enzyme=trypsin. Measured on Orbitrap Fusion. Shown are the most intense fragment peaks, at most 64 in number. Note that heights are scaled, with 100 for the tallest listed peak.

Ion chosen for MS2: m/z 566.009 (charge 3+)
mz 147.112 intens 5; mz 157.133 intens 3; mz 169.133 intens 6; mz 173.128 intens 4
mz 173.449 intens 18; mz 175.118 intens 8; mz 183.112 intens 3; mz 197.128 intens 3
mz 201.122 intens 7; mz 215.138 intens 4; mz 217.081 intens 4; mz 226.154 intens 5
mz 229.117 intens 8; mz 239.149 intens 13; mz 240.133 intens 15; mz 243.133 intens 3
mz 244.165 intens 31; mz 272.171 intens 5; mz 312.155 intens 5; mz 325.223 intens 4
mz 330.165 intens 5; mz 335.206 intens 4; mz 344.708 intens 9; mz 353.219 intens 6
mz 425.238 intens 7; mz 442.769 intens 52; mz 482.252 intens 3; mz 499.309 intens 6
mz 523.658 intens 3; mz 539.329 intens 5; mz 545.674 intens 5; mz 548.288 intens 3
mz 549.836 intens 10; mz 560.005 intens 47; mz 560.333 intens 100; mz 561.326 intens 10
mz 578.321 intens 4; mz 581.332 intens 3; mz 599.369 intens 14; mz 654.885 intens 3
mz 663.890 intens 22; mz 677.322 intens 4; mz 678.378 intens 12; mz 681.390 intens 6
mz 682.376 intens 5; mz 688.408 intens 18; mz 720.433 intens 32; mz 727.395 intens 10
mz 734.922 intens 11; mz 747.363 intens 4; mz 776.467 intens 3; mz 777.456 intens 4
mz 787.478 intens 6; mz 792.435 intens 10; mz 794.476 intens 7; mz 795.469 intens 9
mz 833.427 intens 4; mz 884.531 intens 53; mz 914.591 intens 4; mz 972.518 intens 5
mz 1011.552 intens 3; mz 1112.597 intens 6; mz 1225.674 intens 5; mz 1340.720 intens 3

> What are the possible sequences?
QKIEVTIPVKGNTIR
Est. probability: 0.99

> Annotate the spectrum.
169.133 (internal PV-CO) | 173.128 (internal VT-CO) | 175.118 (y1) | 183.112 (internal VT-H2O) | 197.128 (internal PV) | 201.122 (internal VT) | 215.138 (internal TI) | 229.117 (internal EV) | 239.149 (b2-H2O) | 240.133 (b2-NH3) | 243.133 (internal IE) | 312.155 (internal EVT-H2O) | 325.223 (internal PVK) | 330.165 (internal EVT) | 344.708 (y6++) | 353.219 (b3-NH3) | 442.769 (y8++) | 499.309 (y9++) | 549.836 (y10++) | 560.005 (precursor-H2O+++) | 560.333 (precursor-NH3+++) | 581.332 (b5-NH3) | 599.369 (y11++) | 654.885 (y12-H2O++) | 663.890 (y12++) | 681.390 (b6-H2O) | 682.376 (b6-NH3) | 688.408 (y6) | 720.433 (y13++) | 787.478 (y7) | 794.476 (b7-H2O) | 884.531 (y8)

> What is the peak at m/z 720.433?
m/z 720.433, ion y13++, the last 13 residues (IEVTIPVKGNTIR), charge 2+.

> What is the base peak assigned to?
The peak at m/z 560.333 is the ion precursor-NH3+++, which here means the whole peptide after loss of ammonia.

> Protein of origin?
Ribosome hibernation promoting factor (raiA, A0A3E2V4D5, Enterocloster citroniae), residues 48 to 62 (not unique: other genes encoding it, 2).